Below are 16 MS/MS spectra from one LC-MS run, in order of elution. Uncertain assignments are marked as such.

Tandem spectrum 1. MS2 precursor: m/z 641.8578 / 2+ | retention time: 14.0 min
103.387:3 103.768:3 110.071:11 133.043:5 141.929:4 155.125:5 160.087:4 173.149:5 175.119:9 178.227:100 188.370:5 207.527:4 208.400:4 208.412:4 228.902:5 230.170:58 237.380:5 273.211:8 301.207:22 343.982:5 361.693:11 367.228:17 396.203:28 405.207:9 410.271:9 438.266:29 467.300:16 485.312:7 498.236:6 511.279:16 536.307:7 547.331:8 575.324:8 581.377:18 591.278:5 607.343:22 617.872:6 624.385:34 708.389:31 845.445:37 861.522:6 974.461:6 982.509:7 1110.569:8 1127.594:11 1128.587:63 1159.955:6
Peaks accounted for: y2 +C(+57.02)K(+229.16) 536.307 | y3 +A 607.343 | y4 +T 708.389 | y5 +H 845.445 | y6 +H 982.509 | b1 +(+229.16)-A 301.207 | b2 +H 438.266 | b3 +H 575.324 | a1 273.211 | a2 410.271 | a3 547.331 | immonium H 110.071 | immonium C(cam) 133.043 | intact tag 230.170
Proposed sequence: (+229.16)-AHHTAC(+57.02)K(+229.16)
Estimated probability: 98%
Modifications: a TMT 6/10/11-plex tag on the N-terminus, carbamidomethylation on C6 and a TMT 6/10/11-plex tag on K7 | Formula: C49[13C]8H93N15[15N]2O14S | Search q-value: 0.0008 | Observed mass: 1281.701 Da

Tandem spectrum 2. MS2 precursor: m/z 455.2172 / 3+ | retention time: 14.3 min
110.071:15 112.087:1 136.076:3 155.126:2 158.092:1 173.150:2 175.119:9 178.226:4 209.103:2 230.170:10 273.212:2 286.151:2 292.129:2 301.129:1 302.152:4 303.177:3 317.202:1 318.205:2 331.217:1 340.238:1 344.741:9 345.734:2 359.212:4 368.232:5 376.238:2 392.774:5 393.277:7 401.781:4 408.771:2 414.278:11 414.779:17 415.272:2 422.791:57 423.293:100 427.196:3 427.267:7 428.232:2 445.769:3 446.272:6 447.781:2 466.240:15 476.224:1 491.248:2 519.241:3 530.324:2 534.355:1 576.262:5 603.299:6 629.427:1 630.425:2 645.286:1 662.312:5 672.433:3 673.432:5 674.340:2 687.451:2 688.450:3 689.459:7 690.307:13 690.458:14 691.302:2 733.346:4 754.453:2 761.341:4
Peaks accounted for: y1 +R 175.119 | y2 +Q 303.177 | y3 +Y 466.240 | y4 +H 603.299 | y4 2+ 302.152 | y5 +A 674.340 | b1 +(+229.16)-E 359.212 | b2 +C(+57.02) 519.241 | b3 +G 576.262 | b4 +N 690.307 | b5 +A 761.341 | y1-NH3 158.092 | y2-NH3 286.151 | a1 331.217 | a2 491.248 | a4 662.312 | a5 733.346 | immonium H 110.071 | immonium R-NH3 112.087 | immonium Y 136.076 | intact tag 230.170
Proposed sequence: (+229.16)-EC(+57.02)GNAHYQR
Estimated probability: 99%
Modifications: a TMT 6/10/11-plex tag on the N-terminus and carbamidomethylation on C2 | Formula: C53[13C]4H87N18[15N]O18S | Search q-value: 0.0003 | Observed mass: 1362.630 Da

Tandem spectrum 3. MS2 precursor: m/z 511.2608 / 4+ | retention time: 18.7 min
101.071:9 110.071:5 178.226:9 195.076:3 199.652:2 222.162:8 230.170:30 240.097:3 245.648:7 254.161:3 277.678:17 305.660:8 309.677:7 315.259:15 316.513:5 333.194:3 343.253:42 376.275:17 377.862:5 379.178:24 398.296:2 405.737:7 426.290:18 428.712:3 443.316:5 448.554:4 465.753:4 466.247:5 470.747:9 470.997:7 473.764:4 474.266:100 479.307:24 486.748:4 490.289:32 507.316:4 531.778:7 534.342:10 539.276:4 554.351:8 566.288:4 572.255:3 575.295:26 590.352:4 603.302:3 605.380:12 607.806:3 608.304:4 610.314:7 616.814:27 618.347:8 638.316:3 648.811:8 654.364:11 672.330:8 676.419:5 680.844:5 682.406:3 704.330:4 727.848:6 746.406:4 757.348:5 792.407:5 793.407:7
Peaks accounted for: y1 +K(+229.16) 376.275 | y3 +YD 654.364 | y4 2+ +R 405.737 | y5 2+ +H 474.266 | y5 3+ 316.513 | y6 2+ +D 531.778 | y7 2+ +S 575.295 | y8 2+ +M(+15.99) 648.811 | b1 +(+229.16)-I 343.253 | b2 +M(+15.99) 490.289 | b3 +Q 618.347 | b4 +Q 746.406 | y5-NH3 2+ 465.753 | y7-H2O 2+ 566.288 | y8-CH4SO 2+ 616.814 | y9-NH3 2+ 704.330 | b2-CH4SO 426.290 | b3-CH4SO 554.351 | b4-CH4SO 682.406 | a1 315.259 | a3 590.352 | DHRY internal 572.255 | immonium Q 101.071 | immonium H 110.071 | intact tag 230.170
Proposed sequence: (+229.16)-IM(+15.99)QQM(+15.99)SDHRYDK(+229.16)
Estimated probability: 99%
Modifications: a TMT 6/10/11-plex tag on the N-terminus, oxidation on M2, oxidation on M5 and a TMT 6/10/11-plex tag on K12 | Formula: C80[13C]8H142N22[15N]2O27S2 | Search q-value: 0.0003 | Observed mass: 2041.014 Da

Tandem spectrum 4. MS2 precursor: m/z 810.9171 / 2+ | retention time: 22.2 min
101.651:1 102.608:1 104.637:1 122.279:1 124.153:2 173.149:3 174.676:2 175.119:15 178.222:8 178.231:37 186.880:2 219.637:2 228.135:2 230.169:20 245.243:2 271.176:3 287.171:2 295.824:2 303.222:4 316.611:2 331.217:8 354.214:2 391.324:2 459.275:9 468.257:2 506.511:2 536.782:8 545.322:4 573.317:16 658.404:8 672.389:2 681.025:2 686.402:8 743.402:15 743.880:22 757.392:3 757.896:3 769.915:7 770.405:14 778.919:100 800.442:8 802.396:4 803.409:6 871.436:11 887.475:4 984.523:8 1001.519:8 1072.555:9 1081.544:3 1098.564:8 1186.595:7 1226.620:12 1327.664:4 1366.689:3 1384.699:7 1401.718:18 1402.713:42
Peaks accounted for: y1 +R 175.119 | b1 +(+229.16)-T 331.217 | b2 +Q 459.275 | b3 +N 573.317 | b4 +I 686.402 | b5 +N 800.442 | b6 +S 887.475 | b7 +N 1001.519 | b8 +A 1072.555 | b9 +N 1186.595 | y2-NH3 271.176 | y7-CH4SO 757.392 | y8-CH4SO 871.436 | y9-CH4SO 984.523 | y10-CH4SO 1098.564 | y11-CH4SO 1226.620 | a1 303.222 | a3 545.322 | a4 658.404 | precursor-CH4SO 2+ 778.919 | precursor-NH3 2+ 802.396 | intact tag 230.169
Proposed sequence: (+229.16)-TQNINSNANM(+15.99)LR
Estimated probability: 99%
Modifications: a TMT 6/10/11-plex tag on the N-terminus and oxidation on M10 | Formula: C62[13C]4H114N21[15N]O23S | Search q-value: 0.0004 | Observed mass: 1619.820 Da

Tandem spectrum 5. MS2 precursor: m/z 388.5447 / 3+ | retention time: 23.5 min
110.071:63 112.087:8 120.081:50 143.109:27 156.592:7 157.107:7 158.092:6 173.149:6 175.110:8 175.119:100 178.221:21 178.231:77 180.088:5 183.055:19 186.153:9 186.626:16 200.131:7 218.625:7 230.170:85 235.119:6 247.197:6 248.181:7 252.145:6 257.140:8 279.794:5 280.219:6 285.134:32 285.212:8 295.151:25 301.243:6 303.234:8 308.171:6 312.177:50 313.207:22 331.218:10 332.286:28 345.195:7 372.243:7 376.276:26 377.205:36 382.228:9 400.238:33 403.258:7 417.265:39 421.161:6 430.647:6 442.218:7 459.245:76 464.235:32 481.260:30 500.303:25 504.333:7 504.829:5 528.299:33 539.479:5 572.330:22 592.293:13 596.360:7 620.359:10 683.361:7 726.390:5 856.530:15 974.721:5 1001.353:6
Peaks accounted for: y1 +R 175.119 | y2 +H 312.177 | y2 2+ 156.592 | y3 +F 459.245 | y4 +L 572.330 | b1 +(+229.16)-M(+15.99) 377.205 | b2 +S 464.235 | b3 +Q 592.293 | y1-H2O 157.107 | y1-NH3 158.092 | y2-NH3 295.151 | y3-NH3 442.218 | y5-NH3 683.361 | b2-CH4SO 400.238 | b3-CH4SO 528.299 | immonium H 110.071 | immonium R-NH3 112.087 | immonium F 120.081 | intact tag 230.170
Proposed sequence: (+229.16)-M(+15.99)SQLFHR
Estimated probability: 99%
Modifications: a TMT 6/10/11-plex tag on the N-terminus and oxidation on M1 | Formula: C48[13C]4H83N14[15N]O13S | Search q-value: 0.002 | Observed mass: 1162.612 Da

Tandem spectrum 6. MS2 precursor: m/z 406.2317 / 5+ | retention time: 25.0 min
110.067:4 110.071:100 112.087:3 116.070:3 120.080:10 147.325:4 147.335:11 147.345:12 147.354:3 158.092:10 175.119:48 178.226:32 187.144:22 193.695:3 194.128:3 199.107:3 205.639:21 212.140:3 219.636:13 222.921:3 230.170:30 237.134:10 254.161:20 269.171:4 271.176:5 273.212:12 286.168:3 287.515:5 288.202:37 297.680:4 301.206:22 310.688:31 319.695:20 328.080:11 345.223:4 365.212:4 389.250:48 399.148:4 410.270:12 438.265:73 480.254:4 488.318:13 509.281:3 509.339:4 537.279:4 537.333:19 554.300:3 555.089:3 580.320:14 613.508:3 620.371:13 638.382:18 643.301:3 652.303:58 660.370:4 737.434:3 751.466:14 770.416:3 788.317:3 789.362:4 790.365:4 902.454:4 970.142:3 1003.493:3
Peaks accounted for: y1 +R 175.119 | y2 +L 288.202 | y3 +T 389.250 | y4 +V 488.318 | y6 +GD 660.370 | b1 +(+229.16)-A 301.206 | b2 +H 438.265 | b2 2+ 219.636 | b3 +V 537.333 | b3 2+ 269.171 | b4 +T 638.382 | b4 2+ 319.695 | b5 +L 751.466 | b12 2+ 770.416 | y1-NH3 158.092 | y2-NH3 271.176 | b4-H2O 620.371 | b4-H2O 2+ 310.688 | a1 273.212 | a2 410.270 | a3 509.339 | HV internal 237.134 | PR internal 254.161 | PEGD internal 399.148 | PRPE internal 480.254 | PRPEG internal 537.279 | PRPEGD internal 652.303 | immonium H 110.071 | immonium R-NH3 112.087 | intact tag 230.170
Proposed sequence: (+229.16)-AHVTLHPRPEGDVTLR
Estimated probability: 99%
Modifications: a TMT 6/10/11-plex tag on the N-terminus | Formula: C86[13C]4H148N27[15N]O25 | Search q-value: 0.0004 | Observed mass: 2026.122 Da

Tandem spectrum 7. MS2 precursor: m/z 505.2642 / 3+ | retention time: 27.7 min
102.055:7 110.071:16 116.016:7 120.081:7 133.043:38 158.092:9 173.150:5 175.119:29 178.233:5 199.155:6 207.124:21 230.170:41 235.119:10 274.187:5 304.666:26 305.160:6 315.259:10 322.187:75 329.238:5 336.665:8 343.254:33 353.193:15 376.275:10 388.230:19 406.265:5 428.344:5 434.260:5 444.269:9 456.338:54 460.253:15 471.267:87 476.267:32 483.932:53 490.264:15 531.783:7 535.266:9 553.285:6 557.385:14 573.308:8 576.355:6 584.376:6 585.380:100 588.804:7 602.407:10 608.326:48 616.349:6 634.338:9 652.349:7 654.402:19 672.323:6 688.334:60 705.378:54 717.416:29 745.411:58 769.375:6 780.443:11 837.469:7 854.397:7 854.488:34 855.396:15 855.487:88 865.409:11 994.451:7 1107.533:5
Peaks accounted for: y1 +R 175.119 | y2 +V 274.187 | y3 +N 388.230 | y4 +M(+15.99) 535.266 | y5 +H 672.323 | y5 2+ 336.665 | y6 +P 769.375 | b1 +(+229.16)-L 343.254 | b2 +L 456.338 | b3 +E 585.380 | b4 +C(+57.02) 745.411 | b6 2+ +PH 490.264 | y1-NH3 158.092 | y4-CH4SO 471.267 | y5-CH4SO 608.326 | y5-CH4SO 2+ 304.666 | y6-CH4SO 705.378 | y7-CH4SO 865.409 | y8-CH4SO 994.451 | y9-CH4SO 1107.533 | a1 315.259 | a2 428.344 | a3 557.385 | a4 717.416 | precursor-CH4SO 3+ 483.932 | immonium E 102.055 | immonium H 110.071 | immonium C(cam) 133.043 | intact tag 230.170
Proposed sequence: (+229.16)-LLEC(+57.02)PHM(+15.99)NVR
Estimated probability: 99%
Modifications: a TMT 6/10/11-plex tag on the N-terminus, carbamidomethylation on C4 and oxidation on M7 | Formula: C61[13C]4H109N18[15N]O18S2 | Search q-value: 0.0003 | Observed mass: 1512.771 Da

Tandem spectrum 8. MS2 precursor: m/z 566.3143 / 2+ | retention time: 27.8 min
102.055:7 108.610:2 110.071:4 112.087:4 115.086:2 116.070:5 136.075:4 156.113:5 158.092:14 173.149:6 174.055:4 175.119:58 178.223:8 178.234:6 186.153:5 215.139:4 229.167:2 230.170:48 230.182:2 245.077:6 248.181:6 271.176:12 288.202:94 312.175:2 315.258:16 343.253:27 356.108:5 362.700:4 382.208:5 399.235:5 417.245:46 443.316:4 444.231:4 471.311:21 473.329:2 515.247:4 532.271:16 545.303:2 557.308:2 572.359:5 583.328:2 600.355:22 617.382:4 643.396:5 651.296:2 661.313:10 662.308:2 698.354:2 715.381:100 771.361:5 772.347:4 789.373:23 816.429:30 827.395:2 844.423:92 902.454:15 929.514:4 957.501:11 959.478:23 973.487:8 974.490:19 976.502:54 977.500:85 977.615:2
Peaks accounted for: y1 +R 175.119 | y2 +I 288.202 | y3 +E 417.245 | y4 +D 532.271 | y5 +E 661.313 | y6 +Q 789.373 | b1 +(+229.16)-L 343.253 | b2 +Q 471.311 | b3 +E 600.355 | b4 +D 715.381 | b5 +E 844.423 | b6 +I 957.501 | y1-NH3 158.092 | y2-NH3 271.176 | y3-H2O 399.235 | y4-NH3 515.247 | y6-H2O 771.361 | y6-NH3 772.347 | b3-NH3 583.328 | b4-NH3 698.354 | b5-NH3 827.395 | a1 315.258 | a2 443.316 | a3 572.359 | a5 816.429 | a6 929.514 | precursor-H2O 2+ 557.308 | ED internal 245.077 | immonium E 102.055 | immonium R-NH3 112.087 | intact tag 230.170
Proposed sequence: (+229.16)-LQEDEIR
Estimated probability: 50%
Also possible: (+229.16)-LQEDELR - 50%
Mass alone cannot separate the I and L versions.
Observed mass: 1130.614 Da

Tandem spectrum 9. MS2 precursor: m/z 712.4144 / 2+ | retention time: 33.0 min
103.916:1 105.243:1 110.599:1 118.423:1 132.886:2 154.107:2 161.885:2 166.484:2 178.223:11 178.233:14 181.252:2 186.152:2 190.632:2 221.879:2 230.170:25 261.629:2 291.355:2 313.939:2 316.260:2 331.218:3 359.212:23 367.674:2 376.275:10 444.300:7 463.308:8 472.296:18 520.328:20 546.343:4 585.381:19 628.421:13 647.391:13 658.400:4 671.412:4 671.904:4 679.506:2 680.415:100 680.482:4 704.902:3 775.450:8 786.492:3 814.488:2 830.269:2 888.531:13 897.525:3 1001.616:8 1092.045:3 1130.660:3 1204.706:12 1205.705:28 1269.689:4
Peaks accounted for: y1 +K(+229.16) 376.275 | y2 +S 463.308 | b1 +(+229.16)-E 359.212 | b2 +I 472.296 | b3 +L 585.381 | b5 +QT 814.488 | y3-CH4SO 546.343 | y4-CH4SO 647.391 | y5-CH4SO 775.450 | y6-CH4SO 888.531 | y7-CH4SO 1001.616 | b6-CH4SO 897.525 | a1 331.218 | a2 444.300 | a5 786.492 | precursor-CH4SO 2+ 680.415 | intact tag 230.170
Proposed sequence: (+229.16)-EILQTM(+15.99)SK(+229.16)
Estimated probability: 99%
Modifications: a TMT 6/10/11-plex tag on the N-terminus, oxidation on M6 and a TMT 6/10/11-plex tag on K8 | Formula: C56[13C]8H112N12[15N]2O19S | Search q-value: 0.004 | Observed mass: 1422.814 Da

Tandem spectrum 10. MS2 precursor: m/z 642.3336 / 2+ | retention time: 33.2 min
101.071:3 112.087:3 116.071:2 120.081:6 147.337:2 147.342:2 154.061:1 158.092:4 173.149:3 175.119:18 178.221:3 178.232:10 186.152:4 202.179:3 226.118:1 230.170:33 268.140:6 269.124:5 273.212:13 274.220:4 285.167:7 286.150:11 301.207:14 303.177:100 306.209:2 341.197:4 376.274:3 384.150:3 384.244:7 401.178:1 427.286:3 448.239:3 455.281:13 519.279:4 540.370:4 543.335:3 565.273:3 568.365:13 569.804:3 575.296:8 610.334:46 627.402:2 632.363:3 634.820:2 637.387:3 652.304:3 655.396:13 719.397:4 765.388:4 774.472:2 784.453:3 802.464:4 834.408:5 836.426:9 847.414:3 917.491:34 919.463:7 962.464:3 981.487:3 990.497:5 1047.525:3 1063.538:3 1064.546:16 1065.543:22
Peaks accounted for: y1 +R 175.119 | y2 +Q 303.177 | y4 +FD 565.273 | y5 +S 652.304 | y6 +L 765.388 | y7 +A 836.426 | b1 +(+229.16)-A 301.207 | b2 +M(+15.99) 448.239 | b3 +A 519.279 | b4 +L 632.363 | b5 +S 719.397 | b7 +FD 981.487 | y1-NH3 158.092 | y2-H2O 285.167 | y2-NH3 286.150 | y3-NH3 401.178 | y8-CH4SO 919.463 | b2-CH4SO 384.244 | b3-CH4SO 455.281 | b4-CH4SO 568.365 | b5-CH4SO 655.396 | b6-CH4SO 802.464 | b7-CH4SO 917.491 | a1 273.212 | precursor-CH4SO 2+ 610.334 | immonium Q 101.071 | immonium R-NH3 112.087 | immonium F 120.081 | intact tag 230.170
Proposed sequence: (+229.16)-AM(+15.99)ALSFDQR
Estimated probability: 99%
Modifications: a TMT 6/10/11-plex tag on the N-terminus and oxidation on M2 | Formula: C52[13C]4H91N14[15N]O17S | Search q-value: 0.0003 | Observed mass: 1282.653 Da

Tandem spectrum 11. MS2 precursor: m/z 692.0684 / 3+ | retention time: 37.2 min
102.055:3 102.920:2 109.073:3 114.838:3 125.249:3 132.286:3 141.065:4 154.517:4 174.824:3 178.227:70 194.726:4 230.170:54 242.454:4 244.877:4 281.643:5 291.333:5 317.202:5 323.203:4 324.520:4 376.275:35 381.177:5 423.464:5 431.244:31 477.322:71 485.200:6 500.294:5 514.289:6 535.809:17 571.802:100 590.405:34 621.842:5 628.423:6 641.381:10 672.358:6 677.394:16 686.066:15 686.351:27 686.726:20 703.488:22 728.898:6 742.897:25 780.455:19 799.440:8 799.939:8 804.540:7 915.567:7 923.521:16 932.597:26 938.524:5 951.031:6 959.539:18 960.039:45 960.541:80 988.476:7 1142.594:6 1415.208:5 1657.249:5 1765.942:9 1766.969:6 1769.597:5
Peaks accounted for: y1 +K(+229.16) 376.275 | y2 +T 477.322 | y3 +I 590.405 | y4 +L 703.488 | y5 +T 804.540 | y6 +Q 932.597 | b1 +(+229.16)-S 317.202 | b2 +N 431.244 | b4 +PL 641.381 | b7 2+ +RTE 514.289 | b8 +D 1142.594 | b8 2+ 571.802 | b10 2+ +QT 686.351 | b11 2+ +L 742.897 | b12 2+ +I 799.440 | y6-NH3 915.567 | b5-NH3 780.455 | precursor-H2O 3+ 686.066 | immonium E 102.055 | intact tag 230.170 | b12 2+ iso1 799.939
Proposed sequence: (+229.16)-SNPLRTEDQTLITK(+229.16)
Estimated probability: 99%
Modifications: a TMT 6/10/11-plex tag on the N-terminus and a TMT 6/10/11-plex tag on K14 | Formula: C84[13C]8H158N22[15N]2O29 | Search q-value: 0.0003 | Observed mass: 2073.183 Da

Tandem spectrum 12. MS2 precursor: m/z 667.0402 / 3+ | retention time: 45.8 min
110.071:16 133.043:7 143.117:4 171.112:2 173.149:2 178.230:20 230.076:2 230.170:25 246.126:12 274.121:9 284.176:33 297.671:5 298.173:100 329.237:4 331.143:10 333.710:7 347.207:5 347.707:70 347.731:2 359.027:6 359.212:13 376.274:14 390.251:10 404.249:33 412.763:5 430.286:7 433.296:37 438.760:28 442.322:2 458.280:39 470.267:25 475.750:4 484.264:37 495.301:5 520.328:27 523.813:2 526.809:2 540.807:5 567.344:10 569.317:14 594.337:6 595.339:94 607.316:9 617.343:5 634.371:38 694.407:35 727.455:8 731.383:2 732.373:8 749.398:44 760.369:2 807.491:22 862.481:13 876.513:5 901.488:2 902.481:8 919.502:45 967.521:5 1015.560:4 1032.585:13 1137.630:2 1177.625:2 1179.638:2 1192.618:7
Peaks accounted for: y1 +K(+229.16) 376.274 | y2 +G 433.296 | y3 +S 520.328 | y4 +N 634.371 | y5 +D 749.398 | y6 +L 862.481 | y7 +G 919.502 | y8 +L 1032.585 | y9 +C(+57.02) 1192.618 | b1 +(+229.16)-E 359.212 | b2 +V 458.280 | b3 +H 595.339 | b3 2+ 298.173 | b4 +V 694.407 | b4 2+ 347.707 | b5 +L 807.491 | b5 2+ 404.249 | b6 +C(+57.02) 967.521 | b6 2+ 484.264 | b7 2+ +L 540.807 | b8 +G 1137.630 | b8 2+ 569.317 | y4-NH3 617.343 | y5-H2O 731.383 | y5-NH3 732.373 | y7-H2O 901.488 | y7-NH3 902.481 | y8-NH3 1015.560 | a2 430.286 | a3 567.344 | LG-CO internal 143.117 | LG internal 171.112 | DN internal 230.076 | LC(+57.02)-CO internal 246.126 | LC(+57.02) internal 274.121 | C(+57.02)LG internal 331.143 | immonium H 110.071 | immonium C(cam) 133.043 | intact tag 230.170
Proposed sequence: (+229.16)-EVHVLC(+57.02)LGLDNSGK(+229.16)
Estimated probability: 99%
Modifications: a TMT 6/10/11-plex tag on the N-terminus, carbamidomethylation on C6 and a TMT 6/10/11-plex tag on K14 | Formula: C81[13C]8H149N21[15N]2O26S | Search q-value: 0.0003 | Observed mass: 1998.099 Da

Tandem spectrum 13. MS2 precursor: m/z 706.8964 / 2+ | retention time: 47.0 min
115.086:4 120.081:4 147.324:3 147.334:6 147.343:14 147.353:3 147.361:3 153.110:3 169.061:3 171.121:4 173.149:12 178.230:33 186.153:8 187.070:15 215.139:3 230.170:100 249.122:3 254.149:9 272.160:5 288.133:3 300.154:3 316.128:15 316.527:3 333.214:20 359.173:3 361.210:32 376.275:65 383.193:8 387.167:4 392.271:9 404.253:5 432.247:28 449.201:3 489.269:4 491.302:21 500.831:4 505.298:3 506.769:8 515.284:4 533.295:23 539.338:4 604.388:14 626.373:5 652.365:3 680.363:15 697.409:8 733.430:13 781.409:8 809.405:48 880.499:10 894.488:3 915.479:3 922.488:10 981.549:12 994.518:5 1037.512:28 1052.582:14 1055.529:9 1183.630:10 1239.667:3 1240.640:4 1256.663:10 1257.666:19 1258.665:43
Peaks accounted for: y1 +K(+229.16) 376.275 | y2 +D 491.302 | y3 +I 604.388 | y4 +E 733.430 | y5 +F 880.499 | y6 +T 981.549 | y7 +A 1052.582 | b1 +(+229.16)-M 361.210 | b2 +A 432.247 | b3 +T 533.295 | b4 +F 680.363 | b5 +E 809.405 | b6 +I 922.488 | b7 +D 1037.512 | b3-H2O 515.284 | a1 333.214 | a2 404.253 | a3 505.298 | a4 652.365 | a5 781.409 | TF internal 249.122 | ATFE internal 449.201 | immonium F 120.081 | intact tag 230.170
Proposed sequence: (+229.16)-MATFEIDK(+229.16)
Estimated probability: 99%
Modifications: a TMT 6/10/11-plex tag on the N-terminus and a TMT 6/10/11-plex tag on K8 | Formula: C58[13C]8H107N11[15N]2O18S | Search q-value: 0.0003 | Observed mass: 1411.778 Da

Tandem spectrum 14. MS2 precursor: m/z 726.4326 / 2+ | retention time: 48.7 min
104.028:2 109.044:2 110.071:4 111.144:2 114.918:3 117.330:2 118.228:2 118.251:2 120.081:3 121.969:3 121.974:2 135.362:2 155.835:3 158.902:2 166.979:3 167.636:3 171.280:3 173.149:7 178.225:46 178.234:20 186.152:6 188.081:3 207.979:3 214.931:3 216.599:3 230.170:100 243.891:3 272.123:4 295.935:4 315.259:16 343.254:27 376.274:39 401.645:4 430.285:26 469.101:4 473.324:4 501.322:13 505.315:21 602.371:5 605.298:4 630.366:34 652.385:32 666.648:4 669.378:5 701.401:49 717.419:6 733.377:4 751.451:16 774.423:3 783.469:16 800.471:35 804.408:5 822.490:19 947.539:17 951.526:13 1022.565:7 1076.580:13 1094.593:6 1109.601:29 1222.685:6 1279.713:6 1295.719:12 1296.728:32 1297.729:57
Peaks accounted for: y1 +K(+229.16) 376.274 | y2 +E 505.315 | y3 +F 652.385 | y4 +V 751.451 | y5 +A 822.490 | y6 +E 951.526 | y7 +A 1022.565 | y8 +S 1109.601 | b1 +(+229.16)-L 343.254 | b2 +S 430.285 | b3 +A 501.322 | b4 +E 630.366 | b5 +A 701.401 | b6 +V 800.471 | b7 +F 947.539 | b8 +E 1076.580 | a1 315.259 | a3 473.324 | a4 602.371 | precursor-H2O 2+ 717.419 | AEA internal 272.123 | immonium F 120.081 | intact tag 230.170
Proposed sequence: (+229.16)-LSAEAVFEK(+229.16)
Estimated probability: 99%
Modifications: a TMT 6/10/11-plex tag on the N-terminus and a TMT 6/10/11-plex tag on K9 | Formula: C61[13C]8H112N12[15N]2O19 | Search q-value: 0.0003 | Observed mass: 1450.851 Da

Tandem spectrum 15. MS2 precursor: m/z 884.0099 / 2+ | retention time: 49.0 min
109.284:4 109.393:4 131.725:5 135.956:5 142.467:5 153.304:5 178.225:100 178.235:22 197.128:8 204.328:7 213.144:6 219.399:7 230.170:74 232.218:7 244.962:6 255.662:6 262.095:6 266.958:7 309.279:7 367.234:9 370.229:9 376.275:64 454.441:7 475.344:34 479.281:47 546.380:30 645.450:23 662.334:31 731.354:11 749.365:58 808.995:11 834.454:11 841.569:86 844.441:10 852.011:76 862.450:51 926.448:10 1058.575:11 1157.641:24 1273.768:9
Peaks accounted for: y1 +K(+229.16) 376.275 | y2 +V 475.344 | y3 +A 546.380 | y4 +V 645.450 | y6 +PV 841.569 | b6 926.448 | b2-CH4SO 370.229 | b4-CH4SO 662.334 | b5-CH4SO 749.365 | b6-CH4SO 862.450 | b8-CH4SO 1058.575 | b9-CH4SO 1157.641 | precursor-CH4SO 2+ 852.011 | PVVA internal 367.234 | intact tag 230.170
Proposed sequence: (+229.16)-GM(+15.99)YESLPVVAVK(+229.16)
Estimated probability: 90%
Modifications: a TMT 6/10/11-plex tag on the N-terminus, oxidation on M2 and a TMT 6/10/11-plex tag on K12 | Formula: C75[13C]8H137N15[15N]2O22S | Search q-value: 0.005 | Observed mass: 1766.005 Da

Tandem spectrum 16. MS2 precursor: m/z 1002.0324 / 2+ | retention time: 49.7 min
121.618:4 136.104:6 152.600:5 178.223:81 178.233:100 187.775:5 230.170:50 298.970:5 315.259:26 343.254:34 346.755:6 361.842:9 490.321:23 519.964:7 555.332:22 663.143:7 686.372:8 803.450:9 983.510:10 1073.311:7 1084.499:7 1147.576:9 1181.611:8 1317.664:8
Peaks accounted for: y3 +M(+15.99)YK(+229.16) 686.372 | b1 +(+229.16)-L 343.254 | b2 +F 490.321 | b5 +PTD 803.450 | b8 +SQE 1147.576 | b10 +AV 1317.664 | a1 315.259 | intact tag 230.170
Proposed sequence: (+229.16)-LFPTDSQEAVM(+15.99)YK(+229.16)
Estimated probability: 90%
Modifications: a TMT 6/10/11-plex tag on the N-terminus, oxidation on M11 and a TMT 6/10/11-plex tag on K13 | Formula: C85[13C]8H145N17[15N]2O27S | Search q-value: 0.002 | Observed mass: 2002.050 Da

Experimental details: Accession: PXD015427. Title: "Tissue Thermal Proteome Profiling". Sample origin: Rattus norvegicus. Thermal proteome profiling is applied to tissues from animals dosed with the histone deacetylase inhibitor panobinostat, and to whole blood, to map proteome-wide thermal stability and organ-specific target and off-target engagement. Samples heated across a temperature range are multiplexed with TMT10 labels, so each run holds several temperature points. Digestion protease: trypsin. Recorded with HCD fragmentation (instrument: Q Exactive).